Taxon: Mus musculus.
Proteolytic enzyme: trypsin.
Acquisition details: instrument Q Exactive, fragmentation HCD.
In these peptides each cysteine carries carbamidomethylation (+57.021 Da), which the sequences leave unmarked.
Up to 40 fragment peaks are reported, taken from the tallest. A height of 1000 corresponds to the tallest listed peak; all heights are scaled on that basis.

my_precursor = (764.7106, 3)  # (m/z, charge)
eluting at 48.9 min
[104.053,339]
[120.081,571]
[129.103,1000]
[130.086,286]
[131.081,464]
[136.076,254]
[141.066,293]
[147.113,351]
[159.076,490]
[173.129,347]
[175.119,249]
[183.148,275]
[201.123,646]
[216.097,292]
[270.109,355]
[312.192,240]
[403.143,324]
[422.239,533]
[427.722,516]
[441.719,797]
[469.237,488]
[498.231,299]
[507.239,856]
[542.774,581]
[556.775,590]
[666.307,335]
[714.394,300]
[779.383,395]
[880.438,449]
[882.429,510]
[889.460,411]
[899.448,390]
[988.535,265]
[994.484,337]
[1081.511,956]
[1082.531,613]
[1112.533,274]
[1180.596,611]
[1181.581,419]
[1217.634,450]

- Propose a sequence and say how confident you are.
  ASEDLKTHMVVSNTLEDFQK - secure

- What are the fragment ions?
  104.053 immonium M
120.081 immonium F
129.103 y1-18
130.086 y1-17
131.081 a2
141.066 b2-18
147.113 y1
159.076 b2
216.097 int(NT)
270.109 b3-18
403.143 b4
422.239 y3
441.719 b8^2+
498.231 b9-18^2+
507.239 b9^2+
556.775 b10^2+
666.307 y5
779.383 y6
880.438 y7
882.429 b8
994.484 y8
1081.511 y9
1112.533 b10
1180.596 y10

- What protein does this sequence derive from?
  Bifunctional glutamate/proline--tRNA ligase (Eprs1, Q8CGC7), residues 1416 to 1435.